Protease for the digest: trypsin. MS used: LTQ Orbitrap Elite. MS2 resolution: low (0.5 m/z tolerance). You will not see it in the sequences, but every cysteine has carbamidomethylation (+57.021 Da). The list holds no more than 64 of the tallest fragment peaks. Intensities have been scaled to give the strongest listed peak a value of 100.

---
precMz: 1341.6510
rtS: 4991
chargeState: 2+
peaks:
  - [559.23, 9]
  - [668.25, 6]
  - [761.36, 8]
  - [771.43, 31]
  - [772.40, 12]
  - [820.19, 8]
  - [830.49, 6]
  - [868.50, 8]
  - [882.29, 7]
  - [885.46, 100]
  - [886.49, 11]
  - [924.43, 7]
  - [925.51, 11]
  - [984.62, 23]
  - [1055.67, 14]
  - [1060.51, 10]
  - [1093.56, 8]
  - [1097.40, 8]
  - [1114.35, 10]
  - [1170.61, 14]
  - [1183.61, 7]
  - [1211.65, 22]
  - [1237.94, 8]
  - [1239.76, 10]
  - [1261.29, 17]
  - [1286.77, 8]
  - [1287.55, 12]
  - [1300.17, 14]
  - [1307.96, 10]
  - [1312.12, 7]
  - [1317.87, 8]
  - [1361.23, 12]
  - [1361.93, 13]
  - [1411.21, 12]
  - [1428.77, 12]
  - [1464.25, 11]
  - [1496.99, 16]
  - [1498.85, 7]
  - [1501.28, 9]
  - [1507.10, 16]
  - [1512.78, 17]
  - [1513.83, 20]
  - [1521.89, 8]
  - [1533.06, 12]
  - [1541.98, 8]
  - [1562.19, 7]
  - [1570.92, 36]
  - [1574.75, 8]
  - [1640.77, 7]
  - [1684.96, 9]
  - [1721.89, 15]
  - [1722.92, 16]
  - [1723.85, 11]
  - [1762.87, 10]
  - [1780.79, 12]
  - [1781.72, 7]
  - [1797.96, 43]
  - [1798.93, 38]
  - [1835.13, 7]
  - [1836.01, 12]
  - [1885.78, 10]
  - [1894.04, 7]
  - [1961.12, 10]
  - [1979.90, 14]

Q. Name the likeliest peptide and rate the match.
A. MAEASTLGSLFEQFDAVNPDAALER
Reliability: very likely

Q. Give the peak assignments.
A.
761.36  b8
771.43  y7
772.40  y7+i
830.49  b9-H2O
868.50  y8-NH3
885.46  y8
886.49  y8+i
984.62  y9
1055.67  y10
1097.40  y20²⁺
1170.61  y11
1317.87  y12
1428.77  y13-NH3
1512.78  b14
1513.83  b14+i
1574.75  y14
1721.89  y15
1722.92  y15+i
1780.79  b17-NH3
1781.72  b17-NH3+i
1797.96  b17
1798.93  b17+i
1835.13  y16
1894.04  b18-H2O